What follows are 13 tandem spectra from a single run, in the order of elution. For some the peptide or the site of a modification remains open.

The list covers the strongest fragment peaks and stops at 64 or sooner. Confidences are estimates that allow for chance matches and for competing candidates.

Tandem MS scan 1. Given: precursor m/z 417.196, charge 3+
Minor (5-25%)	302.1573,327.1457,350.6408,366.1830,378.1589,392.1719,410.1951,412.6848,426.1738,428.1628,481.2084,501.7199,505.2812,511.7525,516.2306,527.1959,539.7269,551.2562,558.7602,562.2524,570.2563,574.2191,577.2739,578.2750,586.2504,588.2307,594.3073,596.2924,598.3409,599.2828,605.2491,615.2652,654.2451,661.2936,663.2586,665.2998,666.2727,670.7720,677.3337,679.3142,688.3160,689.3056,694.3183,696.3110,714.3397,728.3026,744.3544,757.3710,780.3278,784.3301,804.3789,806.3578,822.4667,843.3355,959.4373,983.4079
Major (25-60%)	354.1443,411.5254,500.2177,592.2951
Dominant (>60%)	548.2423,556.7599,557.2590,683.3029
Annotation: prec-NH3(3+) = 411.5254, b6(2+) = 412.6848, b7(2+) = 481.2084, y7(2+) = 500.2177, y8-NH3(2+) = 548.2423, y8(2+) = 556.7599, y8(2+) iso1 = 557.2590, internal-C[Carbamidomethyl]RPC[Carbamidomethyl] = 574.2191, y4 = 586.2504, y5-NH3 = 666.2727, y5 = 683.3029, b6-H2O = 806.3578
Candidate: HLC[Carbamidomethyl]RPC[Carbamidomethyl]HNR
Estimated probability: 99%
Alternatives: none
Chemical formula: C49H80N22O13S2
Measured neutral mass: 1248.566 Da
Residues whose order the peaks leave open: C3-R4, N8-R9

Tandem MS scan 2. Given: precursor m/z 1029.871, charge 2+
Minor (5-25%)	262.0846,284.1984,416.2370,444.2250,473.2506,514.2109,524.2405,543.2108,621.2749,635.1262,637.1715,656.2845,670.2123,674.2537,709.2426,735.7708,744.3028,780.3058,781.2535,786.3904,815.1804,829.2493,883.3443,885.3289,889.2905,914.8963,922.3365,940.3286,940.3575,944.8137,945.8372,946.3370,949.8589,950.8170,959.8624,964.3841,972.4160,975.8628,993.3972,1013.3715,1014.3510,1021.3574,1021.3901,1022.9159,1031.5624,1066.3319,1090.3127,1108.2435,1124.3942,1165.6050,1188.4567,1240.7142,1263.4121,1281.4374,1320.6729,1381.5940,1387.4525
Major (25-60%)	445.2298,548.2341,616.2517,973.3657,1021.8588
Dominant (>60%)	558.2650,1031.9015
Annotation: b3 = 284.1984, b4 = 444.2250, b6 = 558.2650, y6 = 780.3058, y7-H2O = 922.3365, y7 = 940.3575, y16(2+) = 944.8137, prec-NH3(2+) = 1021.3574, y11 = 1387.4525
Candidate: GLLC[Carbamidomethyl]GGNGDC[Carbamidomethyl]DC[Carbamidomethyl]GEC[Carbamidomethyl]VC[Carbamidomethyl]R
Estimated probability: 90%
Alternatives: none
Chemical formula: C75H123N27O31S5
Measured neutral mass: 2057.727 Da
Residues whose order the peaks leave open: G1-L2, G8-D11, G13-R18

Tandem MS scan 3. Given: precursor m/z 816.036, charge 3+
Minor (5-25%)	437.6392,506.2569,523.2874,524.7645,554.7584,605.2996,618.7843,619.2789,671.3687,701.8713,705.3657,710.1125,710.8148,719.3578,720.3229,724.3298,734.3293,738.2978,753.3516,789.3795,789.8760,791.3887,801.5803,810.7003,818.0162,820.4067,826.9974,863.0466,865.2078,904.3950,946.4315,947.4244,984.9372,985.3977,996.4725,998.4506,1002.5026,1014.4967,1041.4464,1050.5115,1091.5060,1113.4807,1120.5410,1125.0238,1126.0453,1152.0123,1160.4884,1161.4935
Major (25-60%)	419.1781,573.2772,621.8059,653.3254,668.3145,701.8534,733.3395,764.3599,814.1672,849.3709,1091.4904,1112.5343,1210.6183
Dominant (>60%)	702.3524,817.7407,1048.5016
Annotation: b10(2+) = 618.7843, b11(2+) = 668.3145, b12-NH3(2+) = 724.3298, b13(2+) = 789.3795, b13(2+) iso1 = 789.8760, b15-NH3(2+) = 904.3950, b16-H2O(2+) = 947.4244, y17(2+) = 1041.4464
Candidate: HQVLNDRDEEVELC[Carbamidomethyl]SSVEC[Carbamidomethyl]K
Estimated probability: 60%
Alternatives: VSVDNEDSYM[Oxidation]LVMRNMFSHR - 5%
Different peptides fit this precursor.
Measured neutral mass: 2445.086 Da

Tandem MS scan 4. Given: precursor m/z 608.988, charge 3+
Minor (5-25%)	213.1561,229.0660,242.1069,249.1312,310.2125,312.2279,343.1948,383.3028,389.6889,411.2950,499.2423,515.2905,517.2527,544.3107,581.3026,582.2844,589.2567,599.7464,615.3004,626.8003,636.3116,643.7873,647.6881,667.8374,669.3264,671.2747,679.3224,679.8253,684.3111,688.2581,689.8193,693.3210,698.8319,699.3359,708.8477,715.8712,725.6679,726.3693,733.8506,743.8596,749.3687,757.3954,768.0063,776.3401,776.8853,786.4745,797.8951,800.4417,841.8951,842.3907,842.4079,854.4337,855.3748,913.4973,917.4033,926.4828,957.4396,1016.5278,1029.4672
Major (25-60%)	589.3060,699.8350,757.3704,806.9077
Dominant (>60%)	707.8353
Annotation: b2 = 213.1561, b3 = 312.2279, internal-VVGS = 343.1948, a4 = 383.3028, b4 = 411.2950, y5 = 589.3060, y11-H2O(2+) = 626.8003, y12(2+) = 679.3224, y12(2+) iso1 = 679.8253, y13-H2O(2+) = 698.8319, y13(2+) = 707.8353, y6 = 726.3693, y14(2+) = 757.3704, y15-H2O(2+) = 797.8951, y15(2+) = 806.9077, y16-H2O(2+) = 854.4337, y8 = 926.4828
Candidate: VLVVGSTQDSLHGFTHK
Estimated probability: 90%
Alternatives: none
Chemical formula: C81H129N23O25
Measured neutral mass: 1823.942 Da
Residues whose order the peaks leave open: V1-L2, S6-D9, S10-L11, G13-K17

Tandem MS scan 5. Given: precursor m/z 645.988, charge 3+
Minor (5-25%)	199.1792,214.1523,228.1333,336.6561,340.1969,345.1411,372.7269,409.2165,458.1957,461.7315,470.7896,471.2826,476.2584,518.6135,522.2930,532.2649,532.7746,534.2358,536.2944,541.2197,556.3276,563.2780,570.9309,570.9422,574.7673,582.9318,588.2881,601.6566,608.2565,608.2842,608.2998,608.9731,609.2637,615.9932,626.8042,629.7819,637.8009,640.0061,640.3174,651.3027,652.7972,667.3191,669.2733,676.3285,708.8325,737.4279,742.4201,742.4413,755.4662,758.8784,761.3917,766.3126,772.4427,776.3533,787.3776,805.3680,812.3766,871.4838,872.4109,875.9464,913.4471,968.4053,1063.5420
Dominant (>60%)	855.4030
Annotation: a2 = 199.1792, internal-ISAH = 409.2165, y8(2+) = 534.2358, y4 = 608.2565, y15(3+) = 608.2998, prec-NH3(3+) = 640.3174, y10(2+) = 651.3027, b7 = 772.4427, y14(2+) = 855.4030, b15-H2O(2+) = 872.4109, y7 = 968.4053
Candidate: IISAHIHPVC[Carbamidomethyl]SLC[Carbamidomethyl]WSR
Estimated probability: 90%
Alternatives: none
Chemical formula: C85H134N26O22S2
Measured neutral mass: 1934.942 Da
Residues whose order the peaks leave open: S3-I6, C10-L12, C13-R16

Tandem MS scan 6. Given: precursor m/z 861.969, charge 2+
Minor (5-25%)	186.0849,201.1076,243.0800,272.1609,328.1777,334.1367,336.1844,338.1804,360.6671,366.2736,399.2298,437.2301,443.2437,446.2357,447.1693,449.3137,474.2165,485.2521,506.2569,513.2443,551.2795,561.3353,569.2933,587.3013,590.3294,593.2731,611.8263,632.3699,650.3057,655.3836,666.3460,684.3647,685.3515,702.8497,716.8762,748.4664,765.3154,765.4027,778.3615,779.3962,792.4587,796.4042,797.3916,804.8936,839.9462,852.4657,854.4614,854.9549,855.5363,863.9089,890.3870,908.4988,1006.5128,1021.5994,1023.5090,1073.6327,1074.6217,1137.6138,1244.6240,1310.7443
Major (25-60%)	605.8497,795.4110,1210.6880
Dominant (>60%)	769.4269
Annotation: b2 = 186.0849, internal-ALS = 272.1609, b9-H2O(2+) = 437.2301, b9(2+) = 446.2357, a5 = 485.2521, b5 = 513.2443, y5 = 561.3353, y12(2+) = 605.8497, y6 = 632.3699, b6 = 650.3057, y13(2+) = 655.3836, b15-NH3(2+) = 716.8762, y15(2+) = 769.4269, b8 = 778.3615, y11 = 1073.6327, y12 = 1210.6880
Candidate: GQPMVHGALSLALSSVR
Estimated probability: 99%
Alternatives: none
Chemical formula: C74H127N23O22S
Measured neutral mass: 1721.923 Da
Residues whose order the peaks leave open: G1-Q2, P3-M4, G7-A8, S10-L11, L13-R17

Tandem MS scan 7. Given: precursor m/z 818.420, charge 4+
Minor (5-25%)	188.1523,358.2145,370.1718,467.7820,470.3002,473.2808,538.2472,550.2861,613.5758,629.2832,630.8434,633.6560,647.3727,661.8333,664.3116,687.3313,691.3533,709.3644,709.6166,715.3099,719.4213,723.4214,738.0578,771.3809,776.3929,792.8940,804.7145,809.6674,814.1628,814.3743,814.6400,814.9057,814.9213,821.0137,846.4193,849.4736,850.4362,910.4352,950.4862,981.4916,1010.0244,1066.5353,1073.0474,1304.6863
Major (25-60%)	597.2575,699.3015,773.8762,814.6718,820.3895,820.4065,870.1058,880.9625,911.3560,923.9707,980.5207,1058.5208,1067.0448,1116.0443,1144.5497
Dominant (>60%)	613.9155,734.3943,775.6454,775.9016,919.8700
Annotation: y6 = 647.3727, y7 = 734.3943, y29(4+) = 775.6454, y29(4+) iso1 = 775.9016, prec-NH3(4+) = 814.1628, b24(3+) = 846.4193, y24(3+) = 870.1058, y24(2+) = 1304.6863
Candidate: GNPGLHSPMLDLDNDTRPSVLGHLSQTASLK
Estimated probability: 60%
Alternatives: none
Measured neutral mass: 3269.651 Da

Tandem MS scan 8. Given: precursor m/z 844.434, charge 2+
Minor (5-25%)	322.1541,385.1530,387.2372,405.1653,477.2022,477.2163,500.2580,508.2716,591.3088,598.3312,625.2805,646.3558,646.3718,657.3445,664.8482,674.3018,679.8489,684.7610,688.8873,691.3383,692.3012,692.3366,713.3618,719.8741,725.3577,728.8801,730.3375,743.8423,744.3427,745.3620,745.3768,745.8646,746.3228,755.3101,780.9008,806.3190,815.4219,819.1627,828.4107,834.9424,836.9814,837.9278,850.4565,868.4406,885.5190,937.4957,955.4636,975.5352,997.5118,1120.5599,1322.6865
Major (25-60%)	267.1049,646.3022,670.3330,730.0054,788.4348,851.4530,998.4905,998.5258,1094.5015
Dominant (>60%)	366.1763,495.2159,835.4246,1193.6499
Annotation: b2 = 267.1049, b3 = 366.1763, b4-H2O = 477.2022, b4 = 495.2159, y5 = 646.3718, b6 = 691.3383, prec-H2O(2+) = 835.4246, y7 = 850.4565, y8 = 997.5118, y10 = 1193.6499, y11 = 1322.6865
Candidate: EHVEPVFGFPQFVR
Estimated probability: 90%
Alternatives: none
Chemical formula: C81H114N20O20
Measured neutral mass: 1686.853 Da
Residues whose order the peaks leave open: E1-H2, P5-V6, G8-F9, P10-R14

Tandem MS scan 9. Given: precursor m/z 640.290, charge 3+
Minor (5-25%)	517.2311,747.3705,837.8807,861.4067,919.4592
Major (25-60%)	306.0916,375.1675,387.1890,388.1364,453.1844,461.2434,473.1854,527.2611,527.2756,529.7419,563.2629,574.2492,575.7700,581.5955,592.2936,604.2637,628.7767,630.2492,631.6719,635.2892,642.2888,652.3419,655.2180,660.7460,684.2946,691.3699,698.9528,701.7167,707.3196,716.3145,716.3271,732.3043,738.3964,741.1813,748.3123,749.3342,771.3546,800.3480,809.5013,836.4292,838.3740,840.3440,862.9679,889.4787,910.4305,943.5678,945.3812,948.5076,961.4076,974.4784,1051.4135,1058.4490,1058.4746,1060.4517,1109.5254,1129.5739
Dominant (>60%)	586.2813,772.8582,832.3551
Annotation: internal-GSEL = 387.1890, y4 = 527.2756, y9(2+) = 529.7419, y10(2+) = 586.2813, y5 = 642.2888, y12-H2O(2+) = 707.3196, y12(2+) = 716.3271, b7 = 748.3123, y13(2+) = 772.8582, b8 = 861.4067, y8 = 945.3812, b9 = 974.4784, y9 = 1058.4746
Candidate: TGSELMEILDGMDQSHR
Estimated probability: 90%
Alternatives: none
Chemical formula: C77H127N23O30S2
Measured neutral mass: 1917.848 Da
Residues whose order the peaks leave open: T1-E4, M6-E7, D10-M12, Q14-R17

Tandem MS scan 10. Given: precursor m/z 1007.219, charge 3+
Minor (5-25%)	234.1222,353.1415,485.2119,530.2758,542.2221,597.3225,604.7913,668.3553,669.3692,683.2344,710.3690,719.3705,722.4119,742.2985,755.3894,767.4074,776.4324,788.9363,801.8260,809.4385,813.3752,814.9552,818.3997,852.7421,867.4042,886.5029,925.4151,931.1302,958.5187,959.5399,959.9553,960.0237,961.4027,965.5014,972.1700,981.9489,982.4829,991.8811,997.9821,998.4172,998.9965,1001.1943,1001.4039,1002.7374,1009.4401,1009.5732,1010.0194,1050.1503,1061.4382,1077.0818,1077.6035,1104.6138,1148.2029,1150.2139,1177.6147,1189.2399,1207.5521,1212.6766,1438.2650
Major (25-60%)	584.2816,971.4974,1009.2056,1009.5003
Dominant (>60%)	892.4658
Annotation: b6 = 597.3225, b7 = 668.3553, b8 = 755.3894, y15(2+) = 788.9363, b17(2+) = 886.5029, y18(2+) = 958.5187, prec-H2O(3+) = 1001.1943, b11 = 1104.6138
Candidate: GPELSLASIHVPLESIKPSSALPVTAYDK
Estimated probability: 60%
Alternatives: none
Measured neutral mass: 3018.635 Da

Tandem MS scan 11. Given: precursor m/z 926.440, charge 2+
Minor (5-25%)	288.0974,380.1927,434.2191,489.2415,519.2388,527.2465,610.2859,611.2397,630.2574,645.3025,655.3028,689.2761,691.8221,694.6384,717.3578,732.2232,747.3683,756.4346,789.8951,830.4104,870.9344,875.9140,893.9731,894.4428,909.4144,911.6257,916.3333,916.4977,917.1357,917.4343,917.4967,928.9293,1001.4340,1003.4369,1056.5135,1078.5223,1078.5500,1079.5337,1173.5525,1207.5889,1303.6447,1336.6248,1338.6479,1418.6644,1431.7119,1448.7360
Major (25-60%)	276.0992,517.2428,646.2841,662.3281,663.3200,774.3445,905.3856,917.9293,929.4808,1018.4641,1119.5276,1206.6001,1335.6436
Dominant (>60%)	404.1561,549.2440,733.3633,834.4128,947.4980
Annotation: b2 = 276.0992, b3 = 404.1561, y3 = 434.2191, b4 = 517.2428, y4 = 549.2440, y5-NH3 = 645.3025, b5 = 646.2841, y5 = 662.3281, y6 = 733.3633, b6 = 774.3445, y7 = 834.4128, prec-CH4SO(2+) = 894.4428, b7 = 905.3856, prec-H2O(2+) = 917.4343, prec-NH3(2+) = 917.9293, y8-H2O = 929.4808, y8 = 947.4980, b8-NH3 = 1001.4340, b8 = 1018.4641, y9 = 1078.5500, b9 = 1119.5276, y10 = 1206.6001, b11 = 1303.6447, y11 = 1335.6436, b12 = 1418.6644, y12-NH3 = 1431.7119, y12 = 1448.7360
Candidate: M[Oxidation]QQLEQMLTALDQMR
Estimated probability: 99%
Alternatives: none
Chemical formula: C75H130N22O26S3
Measured neutral mass: 1850.865 Da
Residues whose order the peaks leave open: M1-Q2, Q13-R15

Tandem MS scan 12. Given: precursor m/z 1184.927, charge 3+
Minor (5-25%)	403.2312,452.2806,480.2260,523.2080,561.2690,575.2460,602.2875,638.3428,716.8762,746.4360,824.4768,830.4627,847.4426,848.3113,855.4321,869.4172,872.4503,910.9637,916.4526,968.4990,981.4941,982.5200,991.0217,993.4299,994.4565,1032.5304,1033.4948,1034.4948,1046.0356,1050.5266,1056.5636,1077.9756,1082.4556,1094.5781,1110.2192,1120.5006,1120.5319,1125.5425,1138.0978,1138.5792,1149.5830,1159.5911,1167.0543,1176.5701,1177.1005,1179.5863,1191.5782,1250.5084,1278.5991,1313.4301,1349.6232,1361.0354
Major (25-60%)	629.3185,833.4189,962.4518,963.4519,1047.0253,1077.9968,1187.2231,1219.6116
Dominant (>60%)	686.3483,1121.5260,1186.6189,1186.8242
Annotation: y3 = 403.2312, b4 = 452.2806, y5 = 629.3185, y6 = 686.3483, y7 = 833.4189, b8-NH3 = 872.4503, y8 = 962.4518, y8 iso1 = 963.4519, y9 = 1033.4948, y10 = 1120.5319, y11 = 1191.5782, b11 = 1219.6116, y12 = 1278.5991, y13 = 1349.6232
Candidate: LLPQPDPQQMAPIFASNLELASASAEFGPEQQK
Estimated probability: 90%
Alternatives: none
Chemical formula: C158H246N40O51S
Measured neutral mass: 3551.759 Da
Residues whose order the peaks leave open: L1-Q4, P5-A11, P12-L20, P29-E30, Q31-K33

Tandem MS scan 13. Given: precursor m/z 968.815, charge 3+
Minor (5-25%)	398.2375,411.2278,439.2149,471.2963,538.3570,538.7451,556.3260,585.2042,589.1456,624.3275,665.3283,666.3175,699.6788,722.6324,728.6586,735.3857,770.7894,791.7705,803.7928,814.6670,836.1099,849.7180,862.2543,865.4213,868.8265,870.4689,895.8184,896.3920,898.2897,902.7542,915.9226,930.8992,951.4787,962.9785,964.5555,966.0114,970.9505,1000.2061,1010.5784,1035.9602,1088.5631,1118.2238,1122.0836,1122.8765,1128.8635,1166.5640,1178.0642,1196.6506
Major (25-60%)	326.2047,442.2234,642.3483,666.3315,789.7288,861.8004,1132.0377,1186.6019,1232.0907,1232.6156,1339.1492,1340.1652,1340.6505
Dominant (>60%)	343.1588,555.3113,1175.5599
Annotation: b3 = 343.1588, b4 = 442.2234, b5 = 555.3113, b6-H2O = 624.3275, b6 = 642.3483, y20(2+) = 1132.0377, y21-H2O(2+) = 1166.5640, y21(2+) = 1175.5599, y22(2+) = 1232.0907, y24(2+) = 1339.1492
Candidate: VQDVISPIVFEAAYSLSEHVTGEEER
Estimated probability: 60%
Alternatives: none
Measured neutral mass: 2903.423 Da

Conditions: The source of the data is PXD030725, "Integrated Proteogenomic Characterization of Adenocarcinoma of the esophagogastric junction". The sample derives from Homo sapiens. Recorded for this sample: material: esophagogastric junction tissue. Digestion enzyme: trypsin. For these measurements the instrument was autoflex.